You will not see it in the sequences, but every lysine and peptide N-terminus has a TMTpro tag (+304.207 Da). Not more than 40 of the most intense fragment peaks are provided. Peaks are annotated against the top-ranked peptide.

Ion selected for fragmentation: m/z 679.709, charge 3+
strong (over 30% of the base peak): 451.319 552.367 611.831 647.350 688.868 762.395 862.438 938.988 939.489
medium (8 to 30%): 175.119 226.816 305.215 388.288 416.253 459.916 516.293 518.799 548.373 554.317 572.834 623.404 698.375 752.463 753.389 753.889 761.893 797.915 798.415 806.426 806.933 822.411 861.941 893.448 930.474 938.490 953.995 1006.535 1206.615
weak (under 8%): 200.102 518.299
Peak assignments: y_1 175.119, y_7 822.411, y_8 893.448, y_9 1006.535, y_11 1206.615, b_5++ 416.253, b_7++ 516.293, b_8++ 572.834, tag ion 305.215
Likeliest peptide: VVRGDAELAQSISMTR
Certainty: strong
Mods: only the fixed ones
Chemical formula: C79[13C]7H150N24[15N]2O28S
Monoisotopic mass: 2036.1009 Da
Backbone bonds with an ion: 5 of 15
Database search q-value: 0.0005

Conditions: The digesting enzyme was trypsin. The data come from Orbitrap Fusion Lumos.